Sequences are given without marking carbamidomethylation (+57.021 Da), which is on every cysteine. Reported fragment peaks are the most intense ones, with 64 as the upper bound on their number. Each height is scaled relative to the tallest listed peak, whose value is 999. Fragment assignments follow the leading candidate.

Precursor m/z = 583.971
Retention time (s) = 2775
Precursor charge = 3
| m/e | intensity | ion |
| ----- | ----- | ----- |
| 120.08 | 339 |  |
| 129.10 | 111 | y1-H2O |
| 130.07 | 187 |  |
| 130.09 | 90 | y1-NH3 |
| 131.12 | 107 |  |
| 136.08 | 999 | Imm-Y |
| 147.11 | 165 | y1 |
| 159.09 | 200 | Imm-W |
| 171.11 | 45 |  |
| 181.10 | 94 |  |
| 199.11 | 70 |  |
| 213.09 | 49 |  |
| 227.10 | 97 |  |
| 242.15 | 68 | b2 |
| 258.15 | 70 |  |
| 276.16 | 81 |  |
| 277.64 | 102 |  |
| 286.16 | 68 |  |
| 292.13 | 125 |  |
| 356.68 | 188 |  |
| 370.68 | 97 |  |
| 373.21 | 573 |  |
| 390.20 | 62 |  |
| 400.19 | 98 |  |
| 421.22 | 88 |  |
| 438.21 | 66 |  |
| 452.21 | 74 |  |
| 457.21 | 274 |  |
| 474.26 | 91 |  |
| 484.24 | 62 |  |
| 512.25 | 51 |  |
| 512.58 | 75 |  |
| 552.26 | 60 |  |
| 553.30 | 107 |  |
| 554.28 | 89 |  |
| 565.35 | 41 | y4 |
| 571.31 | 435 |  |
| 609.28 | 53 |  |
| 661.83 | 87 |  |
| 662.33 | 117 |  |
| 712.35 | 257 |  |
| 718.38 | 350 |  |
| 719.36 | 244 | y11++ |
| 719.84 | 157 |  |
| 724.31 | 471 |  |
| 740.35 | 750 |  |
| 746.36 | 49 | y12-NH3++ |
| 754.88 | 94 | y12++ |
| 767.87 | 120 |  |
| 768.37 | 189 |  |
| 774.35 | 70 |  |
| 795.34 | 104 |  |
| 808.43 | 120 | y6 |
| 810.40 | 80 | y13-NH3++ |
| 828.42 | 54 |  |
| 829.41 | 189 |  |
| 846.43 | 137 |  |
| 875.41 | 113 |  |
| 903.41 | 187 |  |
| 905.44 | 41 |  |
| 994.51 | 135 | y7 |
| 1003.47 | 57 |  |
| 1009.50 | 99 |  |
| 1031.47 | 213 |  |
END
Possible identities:
- LQANTDLWNEYRVK | 90%
Mods: none | Calculated mass: 1748.8846 Da | Matched intensity: 24% | Bond coverage: 6 of 13 | Protein's organism: Mus musculus | Neutral mass: 1748.891 Da | Order taken from the database: L1-Q2, N4-L7, N9-E10, Y11-V13
Another precursor seems to contribute: ARGDGPWYQFPTPEK [z=3] - 373.21: y3 | 400.19: b4 | 457.21: b5 | 474.26: y4 | 571.31: y5 | 718.38: y6 | 740.35: b7 | 846.43: y7 | 903.41: b8 | 1009.50: y8 | 1031.47: b9

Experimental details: Organisms in this study: Homo sapiens and Mus musculus. Proteins were proteolysed with trypsin. Fragmentation mode: HCD.